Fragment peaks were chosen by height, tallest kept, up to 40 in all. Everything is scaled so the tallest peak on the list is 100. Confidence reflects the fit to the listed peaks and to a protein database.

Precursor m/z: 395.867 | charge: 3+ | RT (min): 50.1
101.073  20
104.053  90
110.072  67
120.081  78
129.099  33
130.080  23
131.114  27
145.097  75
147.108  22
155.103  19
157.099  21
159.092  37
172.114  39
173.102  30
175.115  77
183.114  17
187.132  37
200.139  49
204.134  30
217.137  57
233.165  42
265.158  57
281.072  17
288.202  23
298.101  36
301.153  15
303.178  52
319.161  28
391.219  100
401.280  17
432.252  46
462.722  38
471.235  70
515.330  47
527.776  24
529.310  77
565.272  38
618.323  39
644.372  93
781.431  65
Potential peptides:
  MLC(cam)HENLIR (0.99)
PTMs: carbamidomethylation on C3
Formula: C49H84N16O14S2
Calculated monoisotopic mass: 1184.5794 Da
Bond coverage: 6 of 8
Organism: Homo sapiens
Measured neutral mass: 1184.579 Da
Termini: one end was not made by the enzyme
Order not fixed by the main ion series: N6-L7, I8-R9
Matched peaks:
101.073  20 "none"
104.053  90 "M immonium"
110.072  67 "H immonium"
120.081  78 "none"
129.099  33 "none"
130.080  23 "none"
131.114  27 "none"
145.097  75 "none"
147.108  22 "none"
155.103  19 "none"
157.099  21 "none"
159.092  37 "none"
172.114  39 "none"
173.102  30 "none"
175.115  77 "none"
183.114  17 "none"
187.132  37 "none"
200.139  49 "none"
204.134  30 "none"
217.137  57 "a2"
233.165  42 "none"
265.158  57 "none"
281.072  17 "none"
288.202  23 "y2"
298.101  36 "none"
301.153  15 "none"
303.178  52 "none"
319.161  28 "none"
391.219  100 "y6^2+"
401.280  17 "none"
432.252  46 "none"
462.722  38 "y7-NH3^2+"
471.235  70 "y7^2+"
515.330  47 "y4"
527.776  24 "y8^2+"
529.310  77 "none"
565.272  38 "none"
618.323  39 "none"
644.372  93 "y5"
781.431  65 "y6"

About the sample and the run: In terms of species, the sample is from Homo sapiens. Saliva in urea buffer, reduced with TCEP, alkylated with IAA, SP3 bead cleanup, trypsin/Lys-C digestion; nanoAcquity BEH C18 nanoLC (160 min gradient) coupled to Q Exactive, data-dependent top-12, label-free. Sample conditions: material: saliva. Proteins were proteolysed with trypsin. MS instrument: Q Exactive.